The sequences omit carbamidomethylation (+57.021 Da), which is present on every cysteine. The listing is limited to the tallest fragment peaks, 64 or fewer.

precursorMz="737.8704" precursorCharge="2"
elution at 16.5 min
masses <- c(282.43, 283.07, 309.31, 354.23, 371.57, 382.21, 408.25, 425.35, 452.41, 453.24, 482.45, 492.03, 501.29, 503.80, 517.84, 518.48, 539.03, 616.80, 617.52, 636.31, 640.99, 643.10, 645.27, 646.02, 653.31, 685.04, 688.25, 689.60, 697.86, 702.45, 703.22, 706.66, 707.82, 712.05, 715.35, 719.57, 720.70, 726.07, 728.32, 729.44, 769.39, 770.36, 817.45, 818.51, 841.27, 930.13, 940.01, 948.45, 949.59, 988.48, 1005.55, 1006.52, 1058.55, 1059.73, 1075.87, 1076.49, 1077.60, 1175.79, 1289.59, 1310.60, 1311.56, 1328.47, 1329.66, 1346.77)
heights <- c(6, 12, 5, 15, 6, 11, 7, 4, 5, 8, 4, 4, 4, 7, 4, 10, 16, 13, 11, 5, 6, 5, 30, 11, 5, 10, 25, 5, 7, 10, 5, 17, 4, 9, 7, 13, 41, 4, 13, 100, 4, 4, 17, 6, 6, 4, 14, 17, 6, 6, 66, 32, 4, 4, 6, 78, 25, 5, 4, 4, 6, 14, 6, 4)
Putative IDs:
#1 ANGGVAGMEAVNKEK - very strong
Molecular formula: C60H103N19O22S | Calculated monoisotopic mass: 1473.7246 Da | Share of listed intensity explained: 56% | Precursor neutral mass: 1473.726 Da
Fragment matches: 283.07 [b(4)-NH3], 382.21 [b(5)-NH3], 452.41 [b(6)-H2O], 453.24 [b(6)-NH3], 501.29 [y(4)-NH3], 518.48 [y(4)], 539.03 [y(10)^2], 616.80 [y(12)^2], 617.52 [y(5)], 645.27 [y(13)^2], 688.25 [y(6)], 702.45 [y(14)^2], 769.39 [b(9)-H2O], 770.36 [b(9)-NH3], 817.45 [y(7)], 818.51 [y(7) isotope], 841.27 [b(10)-NH3], 948.45 [y(8)], 949.59 [y(8) isotope], 988.48 [y(9)-NH3], 1005.55 [y(9)], 1006.52 [y(9) isotope], 1058.55 [y(10)-H2O], 1076.49 [y(10)], 1077.60 [y(10) isotope], 1175.79 [y(11)], 1289.59 [y(13)], 1310.60 [b(14)-H2O], 1311.56 [b(14)-NH3], 1328.47 [b(14)], 1329.66 [b(14) isotope]

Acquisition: The study's record names Acetobacterium wieringae and Anaerotignum neopropionicum DSM 3847. Recorded for this sample: strain: Acetobacterium wieringae strain JM + Anaerotignum neopropionicum DSM 3847; material: cell pellet; treatment: carbon monoxide with 20 mM acetate; medium: basal medium with 1 mM formate, 0.1 g/L yeast extract, 20 mM acetate, CO/N2/CO2 (50:30:20) headspace; time: day 15; extract: SDS lysate, in-gel trypsin digest; fraction: gel slice 2. Protease for the digest: trypsin. Fragmentation: CID; instrument: LTQ Orbitrap. Fragment m/z values are accurate only to about 0.5.